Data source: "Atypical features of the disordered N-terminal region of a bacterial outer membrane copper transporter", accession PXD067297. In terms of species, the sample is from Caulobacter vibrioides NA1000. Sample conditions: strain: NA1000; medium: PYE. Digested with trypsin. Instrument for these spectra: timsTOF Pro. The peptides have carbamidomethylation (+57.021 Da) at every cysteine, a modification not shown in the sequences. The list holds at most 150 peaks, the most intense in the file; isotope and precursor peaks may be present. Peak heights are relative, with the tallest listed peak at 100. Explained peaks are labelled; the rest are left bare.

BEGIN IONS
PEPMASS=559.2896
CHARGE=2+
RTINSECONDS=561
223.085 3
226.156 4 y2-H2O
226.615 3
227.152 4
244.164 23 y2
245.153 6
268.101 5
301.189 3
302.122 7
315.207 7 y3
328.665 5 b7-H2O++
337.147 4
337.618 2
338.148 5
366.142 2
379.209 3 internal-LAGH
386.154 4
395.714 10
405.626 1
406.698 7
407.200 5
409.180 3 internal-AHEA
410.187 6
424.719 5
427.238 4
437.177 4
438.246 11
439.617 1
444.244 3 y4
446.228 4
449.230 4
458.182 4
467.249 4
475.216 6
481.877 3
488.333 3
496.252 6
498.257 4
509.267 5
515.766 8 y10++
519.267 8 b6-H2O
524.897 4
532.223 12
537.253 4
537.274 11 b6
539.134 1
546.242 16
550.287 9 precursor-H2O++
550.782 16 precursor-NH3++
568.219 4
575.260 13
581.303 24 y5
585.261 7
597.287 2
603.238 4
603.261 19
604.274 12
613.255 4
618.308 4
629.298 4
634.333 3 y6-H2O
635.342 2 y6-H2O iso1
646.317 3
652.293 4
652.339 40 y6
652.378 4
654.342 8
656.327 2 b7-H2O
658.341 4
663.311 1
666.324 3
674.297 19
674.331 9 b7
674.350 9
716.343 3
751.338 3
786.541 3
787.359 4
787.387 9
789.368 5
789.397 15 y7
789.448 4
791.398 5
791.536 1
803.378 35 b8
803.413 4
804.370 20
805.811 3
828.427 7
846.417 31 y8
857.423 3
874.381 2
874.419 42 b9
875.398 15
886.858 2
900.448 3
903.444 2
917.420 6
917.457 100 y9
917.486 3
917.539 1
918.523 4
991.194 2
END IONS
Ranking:
- SLAGHAHEAPK | confident
Error: -2.6 ppm; Cleavages seen: 9 of 10